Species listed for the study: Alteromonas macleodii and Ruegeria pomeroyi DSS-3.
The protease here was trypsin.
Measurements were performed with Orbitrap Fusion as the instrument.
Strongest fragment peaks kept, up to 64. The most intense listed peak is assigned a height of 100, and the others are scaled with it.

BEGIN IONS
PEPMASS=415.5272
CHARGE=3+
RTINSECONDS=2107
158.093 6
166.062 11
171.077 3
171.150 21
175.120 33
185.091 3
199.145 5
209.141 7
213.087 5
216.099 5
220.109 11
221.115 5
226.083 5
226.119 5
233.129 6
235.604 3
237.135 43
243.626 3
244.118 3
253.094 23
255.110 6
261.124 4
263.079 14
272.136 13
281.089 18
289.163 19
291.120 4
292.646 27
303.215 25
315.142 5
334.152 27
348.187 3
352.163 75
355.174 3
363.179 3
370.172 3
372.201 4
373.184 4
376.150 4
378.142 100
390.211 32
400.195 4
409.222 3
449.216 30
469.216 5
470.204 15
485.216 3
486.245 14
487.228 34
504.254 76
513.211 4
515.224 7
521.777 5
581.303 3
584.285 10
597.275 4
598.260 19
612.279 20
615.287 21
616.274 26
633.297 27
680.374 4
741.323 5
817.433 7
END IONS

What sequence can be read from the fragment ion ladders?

The neutral mass calculated from the precursor m/z 415.5272 and charge 3+ is 1243.560 Da.

y series, reading in from the C-terminus, initial value water plus a proton (19.018):
y1 175.120: +156.102 = R
y2 289.163: +114.043 = N
y3 390.211: +101.048 = T
y4 504.254: +114.043 = N
y5 633.297: +129.043 = E
From the last y ion to the whole peptide (MH+): 611.27 = a gap of unknown composition

Stepping through the b ions from the N-terminus, beginning from a proton (1.007):
b2 237.135: +236.128 = a gap (could be H + V, in either order)
b3 352.163: +115.028 = D
b4 449.216: +97.053 = P
b5 612.279: +163.063 = Y
b6 741.323: +129.044 = E

These singly charged ions give only part of the sequence: {236.128}DPYENTNR.

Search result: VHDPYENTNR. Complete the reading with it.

236.128 = VH (calculated 236.127)
The peptide's calculated mass is 1243.558 Da.

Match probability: 99%
Annotation: 158.09 y1-NH3, 175.12 y1, 185.09 int DP-CO, 209.14 a2, 213.09 int DP, 216.10 int NT, 233.13 int PY-CO, 237.14 b2, 243.63 y4-H2O++, 244.12 y4-NH3++, 253.09 int HD, 261.12 int PY, 272.14 y2-NH3, 289.16 y2, 334.15 b3-H2O, 352.16 b3, 372.20 y3-H2O, 373.18 y3-NH3, 376.15 int DPY, 390.21 y3, 449.22 b4, 486.25 y4-H2O, 487.23 y4-NH3, 504.25 y4, 513.21 int HDPY, 584.29 a5, 612.28 b5, 615.29 y5-H2O, 616.27 y5-NH3, 633.30 y5, 741.32 b6